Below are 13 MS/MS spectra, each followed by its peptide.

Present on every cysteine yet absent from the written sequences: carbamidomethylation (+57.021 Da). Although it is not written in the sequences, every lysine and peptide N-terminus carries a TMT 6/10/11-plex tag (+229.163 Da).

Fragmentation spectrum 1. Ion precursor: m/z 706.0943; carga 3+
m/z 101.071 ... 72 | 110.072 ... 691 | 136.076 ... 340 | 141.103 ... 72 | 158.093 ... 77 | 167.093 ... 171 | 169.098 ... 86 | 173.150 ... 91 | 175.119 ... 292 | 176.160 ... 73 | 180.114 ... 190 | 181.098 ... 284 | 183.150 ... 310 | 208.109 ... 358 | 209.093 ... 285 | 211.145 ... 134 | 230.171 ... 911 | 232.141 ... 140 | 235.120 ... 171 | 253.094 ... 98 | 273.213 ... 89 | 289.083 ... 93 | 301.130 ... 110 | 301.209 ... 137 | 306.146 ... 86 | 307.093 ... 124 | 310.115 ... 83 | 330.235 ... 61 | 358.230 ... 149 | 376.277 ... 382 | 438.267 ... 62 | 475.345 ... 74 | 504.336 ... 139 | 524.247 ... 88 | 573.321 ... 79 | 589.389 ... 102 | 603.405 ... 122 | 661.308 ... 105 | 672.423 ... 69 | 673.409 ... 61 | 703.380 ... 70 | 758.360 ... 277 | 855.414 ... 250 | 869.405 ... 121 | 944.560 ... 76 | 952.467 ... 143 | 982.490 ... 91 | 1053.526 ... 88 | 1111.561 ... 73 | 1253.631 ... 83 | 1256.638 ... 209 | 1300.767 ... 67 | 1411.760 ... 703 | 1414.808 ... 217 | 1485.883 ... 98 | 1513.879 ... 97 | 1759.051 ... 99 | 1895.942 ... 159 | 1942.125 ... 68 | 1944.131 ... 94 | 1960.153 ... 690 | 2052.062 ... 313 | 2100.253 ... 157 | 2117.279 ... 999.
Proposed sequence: QSQLQKENVVQK
Match probability: 90%
Precursor mass error: -0.5 ppm | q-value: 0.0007 | Observed mass: 2115.261 Da
What each peak is: 101.071 is imm(Q), 230.171 is intact tag, 330.235 is a1+, 358.230 is b1+, 376.277 is y1+, 504.336 is y2+, 573.321 is b3+, 603.405 is y3+, 1300.767 is b7+, 1414.808 is b8+, 1485.883 is a9+, 1513.879 is b9+, 1759.051 is y11+

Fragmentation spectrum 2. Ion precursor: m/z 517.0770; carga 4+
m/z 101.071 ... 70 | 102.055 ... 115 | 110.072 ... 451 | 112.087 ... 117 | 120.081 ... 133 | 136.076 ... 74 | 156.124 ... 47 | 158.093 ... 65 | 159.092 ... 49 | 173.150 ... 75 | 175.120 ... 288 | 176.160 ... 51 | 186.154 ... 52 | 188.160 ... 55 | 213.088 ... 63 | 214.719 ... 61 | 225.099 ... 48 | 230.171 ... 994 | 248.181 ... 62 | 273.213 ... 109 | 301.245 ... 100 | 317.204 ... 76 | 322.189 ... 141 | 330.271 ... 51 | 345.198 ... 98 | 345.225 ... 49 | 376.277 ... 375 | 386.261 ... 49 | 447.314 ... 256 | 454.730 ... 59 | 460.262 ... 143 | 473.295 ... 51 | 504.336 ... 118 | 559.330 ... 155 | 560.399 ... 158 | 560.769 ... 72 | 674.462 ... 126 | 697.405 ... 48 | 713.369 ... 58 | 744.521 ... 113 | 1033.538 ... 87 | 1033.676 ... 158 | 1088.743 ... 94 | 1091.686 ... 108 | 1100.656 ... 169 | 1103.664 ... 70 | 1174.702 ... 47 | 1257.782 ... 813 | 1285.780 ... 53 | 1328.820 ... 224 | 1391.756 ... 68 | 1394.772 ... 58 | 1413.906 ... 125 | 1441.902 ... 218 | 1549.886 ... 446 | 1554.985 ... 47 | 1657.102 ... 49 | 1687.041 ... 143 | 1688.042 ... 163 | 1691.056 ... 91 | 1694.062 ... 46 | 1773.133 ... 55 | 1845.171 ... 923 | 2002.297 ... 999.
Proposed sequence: DKM(ox)KDAIIAK
Match probability: 90%
Precursor mass error: +0.0 ppm | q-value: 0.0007 | Observed mass: 2064.279 Da
What each peak is: 230.171 is intact tag, 317.204 is a1+, 345.198 is b1+, 376.277 is y1+, 447.314 is y2+, 560.399 is y3+, 674.462 is a2+, 744.521 is y5+, 1257.782 is b5-CH4SO+, 1328.820 is b6-CH4SO+, 1441.902 is b7-CH4SO+, 1554.985 is b8-CH4SO+, 1657.102 is y9-CH4SO+

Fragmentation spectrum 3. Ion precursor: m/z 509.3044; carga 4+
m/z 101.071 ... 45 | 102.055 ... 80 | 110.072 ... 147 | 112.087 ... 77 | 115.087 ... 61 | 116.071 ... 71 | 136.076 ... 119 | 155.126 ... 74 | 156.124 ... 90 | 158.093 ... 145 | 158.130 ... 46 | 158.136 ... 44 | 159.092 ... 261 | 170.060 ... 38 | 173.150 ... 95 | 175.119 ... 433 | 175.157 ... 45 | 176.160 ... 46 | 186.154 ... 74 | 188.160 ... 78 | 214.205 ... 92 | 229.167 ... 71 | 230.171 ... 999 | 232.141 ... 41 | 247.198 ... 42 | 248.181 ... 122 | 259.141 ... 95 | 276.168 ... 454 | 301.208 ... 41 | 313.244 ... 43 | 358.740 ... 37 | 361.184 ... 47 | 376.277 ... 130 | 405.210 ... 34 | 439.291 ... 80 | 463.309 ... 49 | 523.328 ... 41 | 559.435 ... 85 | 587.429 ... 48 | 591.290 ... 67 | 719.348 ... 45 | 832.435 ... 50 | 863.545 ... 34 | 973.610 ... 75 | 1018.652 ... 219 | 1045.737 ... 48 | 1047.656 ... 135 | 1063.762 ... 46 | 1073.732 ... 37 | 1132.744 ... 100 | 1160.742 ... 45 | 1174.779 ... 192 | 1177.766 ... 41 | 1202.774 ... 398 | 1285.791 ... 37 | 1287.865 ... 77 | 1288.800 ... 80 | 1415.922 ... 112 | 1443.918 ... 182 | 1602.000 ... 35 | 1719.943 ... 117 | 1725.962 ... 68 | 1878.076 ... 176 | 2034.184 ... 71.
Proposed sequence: KEKEIQWETR
Match probability: 99%
Precursor mass error: +0.3 ppm | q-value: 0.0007 | Observed mass: 2033.188 Da
What each peak is: 101.071 is imm(Q), 102.055 is imm(E), 112.087 is imm(R-NH3), 158.093 is y1-NH3+, 159.092 is imm(W), 175.119 is y1+, 230.171 is intact tag, 259.141 is y2-NH3+, 276.168 is y2+, 358.740 is b2++, 405.210 is y3+, 439.291 is b5+++, 559.435 is a1+, 587.429 is b1+, 591.290 is y4+, 719.348 is y5+, 832.435 is y6+, 1045.737 is a3+, 1073.732 is b3+, 1174.779 is a4+, 1202.774 is b4+, 1415.922 is a6+, 1443.918 is b6+

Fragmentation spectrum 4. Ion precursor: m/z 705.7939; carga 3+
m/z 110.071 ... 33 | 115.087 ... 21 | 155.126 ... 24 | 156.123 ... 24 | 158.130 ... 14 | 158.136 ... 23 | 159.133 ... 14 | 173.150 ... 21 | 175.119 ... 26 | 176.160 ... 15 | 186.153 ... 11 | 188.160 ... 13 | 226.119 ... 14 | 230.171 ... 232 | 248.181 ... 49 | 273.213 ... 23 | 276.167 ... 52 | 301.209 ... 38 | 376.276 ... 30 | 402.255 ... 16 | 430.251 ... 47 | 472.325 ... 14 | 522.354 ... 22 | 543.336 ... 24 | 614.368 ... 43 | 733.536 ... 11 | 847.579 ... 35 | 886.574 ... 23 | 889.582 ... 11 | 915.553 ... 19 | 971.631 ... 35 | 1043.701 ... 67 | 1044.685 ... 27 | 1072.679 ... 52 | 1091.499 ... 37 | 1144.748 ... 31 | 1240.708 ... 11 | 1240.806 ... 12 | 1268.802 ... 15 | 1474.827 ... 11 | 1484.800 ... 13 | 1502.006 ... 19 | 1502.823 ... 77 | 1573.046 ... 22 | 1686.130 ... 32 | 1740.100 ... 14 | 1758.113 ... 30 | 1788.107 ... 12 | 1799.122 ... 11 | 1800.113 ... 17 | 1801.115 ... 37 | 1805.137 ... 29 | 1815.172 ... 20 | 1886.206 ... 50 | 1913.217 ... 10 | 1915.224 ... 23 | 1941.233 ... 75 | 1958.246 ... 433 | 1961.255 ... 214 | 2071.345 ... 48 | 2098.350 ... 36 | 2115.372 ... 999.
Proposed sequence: AELAKTPVNKK
Match probability: 99%
Precursor mass error: +0.0 ppm | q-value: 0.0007 | Observed mass: 2114.360 Da
What each peak is: 230.171 is intact tag, 273.213 is a1+, 301.209 is b1+, 376.276 is y1+, 402.255 is a2+, 430.251 is b2+, 522.354 is y5++, 543.336 is b3+, 614.368 is b4+, 733.536 is y2+, 847.579 is y3+, 971.631 is b5+, 1043.701 is y5+, 1044.685 is a6+, 1072.679 is b6+, 1144.748 is y6+, 1240.806 is a8+, 1268.802 is b8+, 1502.006 is y7+, 1573.046 is y8+, 1686.130 is y9+, 1740.100 is b10+, 1815.172 is y10+, 2115.372 is p+

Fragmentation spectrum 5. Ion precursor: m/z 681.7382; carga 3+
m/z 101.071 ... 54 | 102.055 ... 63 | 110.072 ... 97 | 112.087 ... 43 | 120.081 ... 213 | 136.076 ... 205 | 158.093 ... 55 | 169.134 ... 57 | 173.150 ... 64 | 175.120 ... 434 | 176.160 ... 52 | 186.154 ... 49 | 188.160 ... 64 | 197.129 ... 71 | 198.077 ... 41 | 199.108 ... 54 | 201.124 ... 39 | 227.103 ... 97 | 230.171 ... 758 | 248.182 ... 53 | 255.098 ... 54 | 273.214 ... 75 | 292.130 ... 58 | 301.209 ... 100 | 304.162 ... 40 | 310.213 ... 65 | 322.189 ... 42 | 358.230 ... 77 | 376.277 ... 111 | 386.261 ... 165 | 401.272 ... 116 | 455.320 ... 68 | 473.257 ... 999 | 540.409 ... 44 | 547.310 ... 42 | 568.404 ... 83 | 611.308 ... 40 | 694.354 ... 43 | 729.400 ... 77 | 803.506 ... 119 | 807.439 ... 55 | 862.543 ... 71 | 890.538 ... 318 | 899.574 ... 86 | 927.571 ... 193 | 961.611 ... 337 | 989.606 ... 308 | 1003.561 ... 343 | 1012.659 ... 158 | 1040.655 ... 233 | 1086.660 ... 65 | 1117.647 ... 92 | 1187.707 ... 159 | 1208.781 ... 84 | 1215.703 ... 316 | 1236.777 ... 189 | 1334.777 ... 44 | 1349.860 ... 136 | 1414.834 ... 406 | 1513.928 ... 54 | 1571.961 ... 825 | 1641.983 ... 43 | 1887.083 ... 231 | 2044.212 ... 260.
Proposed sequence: AGDPKLPVLYQVER
Match probability: 99%
Precursor mass error: -0.1 ppm | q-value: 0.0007 | Observed mass: 2042.193 Da
What each peak is: 101.071 is imm(Q), 102.055 is imm(E), 112.087 is imm(R-NH3), 136.076 is imm(Y), 158.093 is y1-NH3+, 175.120 is y1+, 230.171 is intact tag, 273.214 is a1+, 301.209 is b1+, 304.162 is y2+, 310.213 is internal LPV, 358.230 is b2+, 473.257 is b3+, 568.404 is internal PKL, 694.354 is y5+, 807.439 is y6+, 899.574 is a5+, 927.571 is b5+, 1003.561 is y8+, 1012.659 is a6+, 1040.655 is b6+, 1208.781 is a8+, 1236.777 is b8+, 1349.860 is b9+

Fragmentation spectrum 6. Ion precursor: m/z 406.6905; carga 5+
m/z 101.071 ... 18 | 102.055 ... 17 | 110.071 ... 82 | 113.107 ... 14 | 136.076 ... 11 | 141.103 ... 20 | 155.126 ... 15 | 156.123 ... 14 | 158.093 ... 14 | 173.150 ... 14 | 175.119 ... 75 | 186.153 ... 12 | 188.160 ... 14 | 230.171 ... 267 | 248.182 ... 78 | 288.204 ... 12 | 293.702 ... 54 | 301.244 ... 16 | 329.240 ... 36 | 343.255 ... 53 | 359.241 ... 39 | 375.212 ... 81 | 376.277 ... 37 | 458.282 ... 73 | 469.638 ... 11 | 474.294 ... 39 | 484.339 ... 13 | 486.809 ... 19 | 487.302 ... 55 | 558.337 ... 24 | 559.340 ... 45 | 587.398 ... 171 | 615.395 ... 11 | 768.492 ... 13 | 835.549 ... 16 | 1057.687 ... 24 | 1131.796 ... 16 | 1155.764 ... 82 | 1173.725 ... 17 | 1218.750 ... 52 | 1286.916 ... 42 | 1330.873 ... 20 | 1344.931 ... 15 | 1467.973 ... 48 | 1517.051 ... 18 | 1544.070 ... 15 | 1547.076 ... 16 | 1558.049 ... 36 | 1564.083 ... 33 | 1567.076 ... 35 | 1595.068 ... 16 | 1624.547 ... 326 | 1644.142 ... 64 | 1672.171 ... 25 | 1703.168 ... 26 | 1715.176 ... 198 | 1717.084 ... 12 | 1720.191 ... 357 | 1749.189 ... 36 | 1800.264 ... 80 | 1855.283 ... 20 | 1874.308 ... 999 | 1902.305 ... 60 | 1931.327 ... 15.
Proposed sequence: VGKPKVKK
Match probability: 90%
Precursor mass error: -0.0 ppm | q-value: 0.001 | Observed mass: 2028.416 Da
What each peak is: 230.171 is intact tag, 301.244 is a1+, 329.240 is b1+, 376.277 is y1+, 1286.916 is y5+, 1644.142 is y6+

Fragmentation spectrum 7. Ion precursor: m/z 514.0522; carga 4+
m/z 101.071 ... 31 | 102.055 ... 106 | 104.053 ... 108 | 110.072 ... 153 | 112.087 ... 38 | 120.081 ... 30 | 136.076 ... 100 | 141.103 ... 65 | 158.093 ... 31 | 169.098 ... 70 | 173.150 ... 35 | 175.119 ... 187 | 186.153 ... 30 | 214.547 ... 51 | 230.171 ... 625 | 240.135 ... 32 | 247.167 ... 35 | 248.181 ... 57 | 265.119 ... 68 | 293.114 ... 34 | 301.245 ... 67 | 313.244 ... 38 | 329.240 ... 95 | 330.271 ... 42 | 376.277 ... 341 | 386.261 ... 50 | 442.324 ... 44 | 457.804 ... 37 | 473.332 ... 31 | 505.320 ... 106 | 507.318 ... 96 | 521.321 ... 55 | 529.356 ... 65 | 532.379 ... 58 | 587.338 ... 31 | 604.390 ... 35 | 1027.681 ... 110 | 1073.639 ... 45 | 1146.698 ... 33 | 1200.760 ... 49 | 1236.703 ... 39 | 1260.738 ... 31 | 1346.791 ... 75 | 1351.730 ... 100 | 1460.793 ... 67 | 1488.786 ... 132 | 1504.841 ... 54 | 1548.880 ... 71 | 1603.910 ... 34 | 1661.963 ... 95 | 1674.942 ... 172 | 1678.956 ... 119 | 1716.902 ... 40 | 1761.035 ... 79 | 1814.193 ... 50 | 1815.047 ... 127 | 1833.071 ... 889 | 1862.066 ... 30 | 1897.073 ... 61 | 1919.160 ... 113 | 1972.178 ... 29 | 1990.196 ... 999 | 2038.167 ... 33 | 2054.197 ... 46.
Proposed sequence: VISMEKGGNM(ox)KR
Match probability: 85%
Lower-ranked matches: VISM(ox)EKGGNMKR 5%
Precursor mass error: +0.2 ppm | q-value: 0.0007 | Observed mass: 2052.180 Da
What each peak is (best match): 102.055 is imm(E), 104.053 is imm(M), 112.087 is imm(R-NH3), 158.093 is y1-NH3+, 175.119 is y1+, 230.171 is intact tag, 301.245 is a1+, 329.240 is b1+, 442.324 is b2+, 529.356 is b3+, 532.379 is y2+, 1146.698 is b6+, 1200.760 is y7-CH4SO+, 1260.738 is b8+, 1862.066 is b11-NH3+

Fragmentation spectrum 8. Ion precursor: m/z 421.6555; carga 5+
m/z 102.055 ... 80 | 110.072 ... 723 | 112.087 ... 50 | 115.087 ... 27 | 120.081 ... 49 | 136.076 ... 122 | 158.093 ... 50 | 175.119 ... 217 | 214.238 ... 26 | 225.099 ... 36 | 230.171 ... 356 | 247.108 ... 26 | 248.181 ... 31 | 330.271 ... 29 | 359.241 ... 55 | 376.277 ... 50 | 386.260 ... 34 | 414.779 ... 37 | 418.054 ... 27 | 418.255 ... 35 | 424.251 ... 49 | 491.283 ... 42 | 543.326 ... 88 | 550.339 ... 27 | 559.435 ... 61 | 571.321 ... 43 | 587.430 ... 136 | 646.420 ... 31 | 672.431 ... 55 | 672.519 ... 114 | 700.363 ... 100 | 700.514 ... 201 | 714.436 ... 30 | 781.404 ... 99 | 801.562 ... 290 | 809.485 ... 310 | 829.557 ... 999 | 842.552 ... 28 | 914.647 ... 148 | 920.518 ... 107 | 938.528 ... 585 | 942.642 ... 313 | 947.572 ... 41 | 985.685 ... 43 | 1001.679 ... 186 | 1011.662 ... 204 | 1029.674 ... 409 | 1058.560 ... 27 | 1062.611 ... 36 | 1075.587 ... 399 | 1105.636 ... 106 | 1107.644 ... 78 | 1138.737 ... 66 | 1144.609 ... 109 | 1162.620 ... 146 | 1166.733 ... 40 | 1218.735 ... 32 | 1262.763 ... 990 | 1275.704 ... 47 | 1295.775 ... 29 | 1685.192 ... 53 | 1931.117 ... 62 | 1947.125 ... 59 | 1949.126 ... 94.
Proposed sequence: KLELSHEYKNR
Match probability: 99%
Precursor mass error: +0.1 ppm | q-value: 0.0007 | Observed mass: 2103.241 Da
What each peak is: 102.055 is imm(E), 110.072 is imm(H), 112.087 is imm(R-NH3), 136.076 is imm(Y), 158.093 is y1-NH3+, 175.119 is y1+, 225.099 is internal SH, 230.171 is intact tag, 418.054 is p-H2O^5, 418.255 is p-NH3^5, 559.435 is a1+, 587.430 is b1+, 646.420 is y3+, 672.519 is a2+, 700.514 is b2+, 801.562 is a3+, 809.485 is y4+, 829.557 is b3+, 914.647 is a4+, 920.518 is y5-H2O+, 938.528 is y5+, 942.642 is b4+, 1001.679 is a5+, 1011.662 is b5-H2O+, 1029.674 is b5+, 1058.560 is y6-NH3+, 1075.587 is y6+, 1138.737 is a6+, 1144.609 is y7-H2O+, 1162.620 is y7+, 1166.733 is b6+, 1275.704 is y8+, 1295.775 is b7+

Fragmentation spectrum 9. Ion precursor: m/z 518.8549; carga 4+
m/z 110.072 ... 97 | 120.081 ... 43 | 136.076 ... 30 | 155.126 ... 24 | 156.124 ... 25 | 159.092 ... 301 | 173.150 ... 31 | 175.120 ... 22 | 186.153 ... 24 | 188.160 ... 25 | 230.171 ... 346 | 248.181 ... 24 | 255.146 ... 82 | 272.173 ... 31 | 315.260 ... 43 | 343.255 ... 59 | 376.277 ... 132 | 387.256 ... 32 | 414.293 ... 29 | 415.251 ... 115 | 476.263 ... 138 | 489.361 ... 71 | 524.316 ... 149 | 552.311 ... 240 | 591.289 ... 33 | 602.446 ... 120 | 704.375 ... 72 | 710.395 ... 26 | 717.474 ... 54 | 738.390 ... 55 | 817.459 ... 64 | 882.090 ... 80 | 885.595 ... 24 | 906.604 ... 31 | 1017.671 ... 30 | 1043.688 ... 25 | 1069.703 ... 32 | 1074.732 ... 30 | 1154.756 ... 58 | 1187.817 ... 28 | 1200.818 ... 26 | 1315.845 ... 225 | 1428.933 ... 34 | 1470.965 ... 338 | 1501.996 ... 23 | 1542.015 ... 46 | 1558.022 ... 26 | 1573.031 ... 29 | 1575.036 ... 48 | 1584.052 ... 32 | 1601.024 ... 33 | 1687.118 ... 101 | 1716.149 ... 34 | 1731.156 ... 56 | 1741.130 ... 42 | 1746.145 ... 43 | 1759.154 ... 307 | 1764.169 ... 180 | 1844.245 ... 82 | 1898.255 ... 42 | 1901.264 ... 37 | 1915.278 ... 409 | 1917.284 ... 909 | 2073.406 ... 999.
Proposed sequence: LANKLKDIIK
Match probability: 90%
Precursor mass error: +0.0 ppm | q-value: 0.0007 | Observed mass: 2071.390 Da
What each peak is: 230.171 is intact tag, 315.260 is a1+, 343.255 is b1+, 376.277 is y1+, 414.293 is b2+, 489.361 is y2+, 602.446 is y3+, 717.474 is y4+, 885.595 is b4+, 1074.732 is y5+, 1187.817 is y6+, 1470.965 is b7+, 1584.052 is b8+

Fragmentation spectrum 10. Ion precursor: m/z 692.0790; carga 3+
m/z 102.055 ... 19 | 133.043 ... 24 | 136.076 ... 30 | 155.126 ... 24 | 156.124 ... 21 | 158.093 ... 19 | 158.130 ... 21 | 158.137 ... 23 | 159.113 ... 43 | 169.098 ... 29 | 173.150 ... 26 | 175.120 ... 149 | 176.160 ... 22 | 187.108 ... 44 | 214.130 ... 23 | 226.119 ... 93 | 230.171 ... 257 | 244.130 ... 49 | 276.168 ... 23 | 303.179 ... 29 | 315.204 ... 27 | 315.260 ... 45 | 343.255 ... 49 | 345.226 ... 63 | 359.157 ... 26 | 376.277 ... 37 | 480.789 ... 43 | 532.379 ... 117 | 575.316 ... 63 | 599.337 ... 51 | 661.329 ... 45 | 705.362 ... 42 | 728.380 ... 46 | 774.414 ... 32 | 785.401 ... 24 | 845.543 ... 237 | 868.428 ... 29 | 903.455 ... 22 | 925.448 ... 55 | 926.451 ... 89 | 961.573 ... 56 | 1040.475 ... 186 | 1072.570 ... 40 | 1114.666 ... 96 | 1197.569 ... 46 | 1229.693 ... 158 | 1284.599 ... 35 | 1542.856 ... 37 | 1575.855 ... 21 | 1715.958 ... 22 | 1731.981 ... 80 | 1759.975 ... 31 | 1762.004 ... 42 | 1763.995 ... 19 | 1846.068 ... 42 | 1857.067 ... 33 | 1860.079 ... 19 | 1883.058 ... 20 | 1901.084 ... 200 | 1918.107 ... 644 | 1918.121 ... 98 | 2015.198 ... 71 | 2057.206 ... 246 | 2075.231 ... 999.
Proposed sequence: IGNAKGDDALEKR
Match probability: 90%
Precursor mass error: +0.0 ppm | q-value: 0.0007 | Observed mass: 2073.215 Da
What each peak is: 102.055 is imm(E), 158.093 is y1-NH3+, 175.120 is y1+, 230.171 is intact tag, 315.260 is a1+, 343.255 is b1+, 480.789 is y6++, 532.379 is y2+, 845.543 is y5+, 1114.666 is b7+, 1229.693 is b8+, 1542.856 is b11+, 1731.981 is y12+

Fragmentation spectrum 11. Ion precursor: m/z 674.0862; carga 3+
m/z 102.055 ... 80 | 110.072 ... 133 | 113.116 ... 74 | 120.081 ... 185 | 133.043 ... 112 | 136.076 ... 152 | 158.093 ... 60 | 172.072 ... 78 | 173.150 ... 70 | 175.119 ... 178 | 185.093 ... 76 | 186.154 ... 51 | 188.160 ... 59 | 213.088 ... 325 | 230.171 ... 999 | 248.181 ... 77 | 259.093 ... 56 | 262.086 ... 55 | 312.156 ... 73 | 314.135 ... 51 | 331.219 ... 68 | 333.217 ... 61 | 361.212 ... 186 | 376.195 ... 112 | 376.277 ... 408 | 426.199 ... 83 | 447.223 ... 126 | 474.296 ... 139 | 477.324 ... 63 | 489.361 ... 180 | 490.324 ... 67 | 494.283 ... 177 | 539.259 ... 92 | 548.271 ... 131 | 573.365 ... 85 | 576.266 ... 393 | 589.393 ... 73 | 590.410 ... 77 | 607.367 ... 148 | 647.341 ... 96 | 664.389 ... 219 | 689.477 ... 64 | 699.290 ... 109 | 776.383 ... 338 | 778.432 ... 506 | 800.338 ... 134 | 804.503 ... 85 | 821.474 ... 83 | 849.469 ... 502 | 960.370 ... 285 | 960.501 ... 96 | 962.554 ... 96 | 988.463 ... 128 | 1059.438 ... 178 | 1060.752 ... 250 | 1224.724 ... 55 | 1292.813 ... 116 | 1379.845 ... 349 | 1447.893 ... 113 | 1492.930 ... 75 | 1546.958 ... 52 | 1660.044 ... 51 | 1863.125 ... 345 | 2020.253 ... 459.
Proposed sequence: MLVSGAGDIKLTK
Match probability: 99%
Precursor mass error: -0.1 ppm | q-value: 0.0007 | Observed mass: 2019.237 Da
What each peak is: 230.171 is intact tag, 333.217 is a1+, 361.212 is b1+, 376.277 is y1+, 474.296 is b2+, 477.324 is y2+, 573.365 is b3+, 590.410 is y3+, 960.501 is b8+, 1060.752 is y5+, 1447.893 is y10+, 1546.958 is y11+, 1660.044 is y12+, 2020.253 is p+

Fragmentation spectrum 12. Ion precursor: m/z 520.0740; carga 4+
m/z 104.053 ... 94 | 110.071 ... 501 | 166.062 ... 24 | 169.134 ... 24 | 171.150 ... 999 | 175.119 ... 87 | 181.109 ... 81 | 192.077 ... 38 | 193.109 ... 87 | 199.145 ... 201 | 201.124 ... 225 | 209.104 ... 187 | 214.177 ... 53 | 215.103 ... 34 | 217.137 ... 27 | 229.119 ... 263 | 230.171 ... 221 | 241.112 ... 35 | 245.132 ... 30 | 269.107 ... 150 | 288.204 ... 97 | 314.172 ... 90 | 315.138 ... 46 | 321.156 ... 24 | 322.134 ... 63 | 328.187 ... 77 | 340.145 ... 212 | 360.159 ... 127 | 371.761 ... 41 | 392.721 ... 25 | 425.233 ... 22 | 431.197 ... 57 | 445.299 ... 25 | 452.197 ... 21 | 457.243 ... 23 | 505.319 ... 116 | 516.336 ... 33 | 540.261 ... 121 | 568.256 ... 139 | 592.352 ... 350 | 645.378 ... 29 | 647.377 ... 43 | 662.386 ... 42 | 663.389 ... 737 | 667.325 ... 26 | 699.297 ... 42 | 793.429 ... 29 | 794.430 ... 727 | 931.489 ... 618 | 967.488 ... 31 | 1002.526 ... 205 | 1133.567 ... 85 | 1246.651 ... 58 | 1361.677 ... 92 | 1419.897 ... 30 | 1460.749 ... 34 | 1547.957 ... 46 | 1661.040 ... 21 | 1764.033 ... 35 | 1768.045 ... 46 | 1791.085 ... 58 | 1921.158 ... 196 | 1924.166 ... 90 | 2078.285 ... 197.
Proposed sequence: FQKAKEQLEIR
Match probability: 90%
Precursor mass error: +0.2 ppm | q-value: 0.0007 | Observed mass: 2076.267 Da
What each peak is: 175.119 is y1+, 230.171 is intact tag, 288.204 is y2+, 1419.897 is b6+, 1547.957 is b7+, 1661.040 is b8+

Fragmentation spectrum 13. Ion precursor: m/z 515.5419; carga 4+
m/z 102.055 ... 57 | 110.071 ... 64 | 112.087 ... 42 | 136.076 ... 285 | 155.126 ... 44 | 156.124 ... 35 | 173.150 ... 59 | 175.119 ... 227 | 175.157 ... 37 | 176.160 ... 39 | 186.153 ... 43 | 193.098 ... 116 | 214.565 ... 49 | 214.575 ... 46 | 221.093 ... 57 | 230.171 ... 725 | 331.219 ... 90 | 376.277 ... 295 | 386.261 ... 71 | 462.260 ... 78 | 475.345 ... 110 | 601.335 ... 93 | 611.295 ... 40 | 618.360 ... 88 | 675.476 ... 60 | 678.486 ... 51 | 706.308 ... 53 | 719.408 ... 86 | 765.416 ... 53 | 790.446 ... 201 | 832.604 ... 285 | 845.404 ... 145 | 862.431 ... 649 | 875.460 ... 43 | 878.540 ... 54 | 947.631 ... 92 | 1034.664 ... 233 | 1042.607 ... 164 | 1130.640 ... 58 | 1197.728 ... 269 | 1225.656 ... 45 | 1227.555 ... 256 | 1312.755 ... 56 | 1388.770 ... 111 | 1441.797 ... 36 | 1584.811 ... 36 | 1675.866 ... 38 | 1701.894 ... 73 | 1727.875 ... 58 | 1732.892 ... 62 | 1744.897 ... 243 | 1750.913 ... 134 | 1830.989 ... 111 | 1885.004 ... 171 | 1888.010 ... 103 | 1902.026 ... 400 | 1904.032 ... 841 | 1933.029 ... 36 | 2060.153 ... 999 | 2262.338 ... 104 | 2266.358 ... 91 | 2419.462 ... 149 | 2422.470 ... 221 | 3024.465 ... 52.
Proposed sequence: TMREDYSDKVK
Match probability: 99%
Precursor mass error: -0.2 ppm | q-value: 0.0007 | Observed mass: 2058.138 Da
What each peak is: 102.055 is imm(E), 112.087 is imm(R-NH3), 136.076 is imm(Y), 230.171 is intact tag, 331.219 is b1+, 376.277 is y1+, 462.260 is b2+, 475.345 is y2+, 601.335 is b3-NH3+, 618.360 is b3+, 790.446 is y9-H2O++, 832.604 is y3+, 845.404 is b5-NH3+, 862.431 is b5+, 947.631 is y4+, 1034.664 is y5+, 1197.728 is y6+, 1227.555 is b8+, 1312.755 is y7+, 1441.797 is y8+, 1584.811 is b9+

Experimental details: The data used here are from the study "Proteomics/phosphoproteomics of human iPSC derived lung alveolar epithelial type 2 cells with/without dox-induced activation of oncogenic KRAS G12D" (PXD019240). Species of origin: Homo sapiens. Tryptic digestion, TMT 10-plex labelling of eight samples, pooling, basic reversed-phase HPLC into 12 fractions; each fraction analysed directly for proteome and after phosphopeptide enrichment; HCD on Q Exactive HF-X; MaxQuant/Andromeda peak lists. Proteins were cut into peptides with trypsin. What were the spectra measured on? Q Exactive HF-X. The peak lists were processed by MaxQuant, which moves fragments of known charge to their 1+ m/z.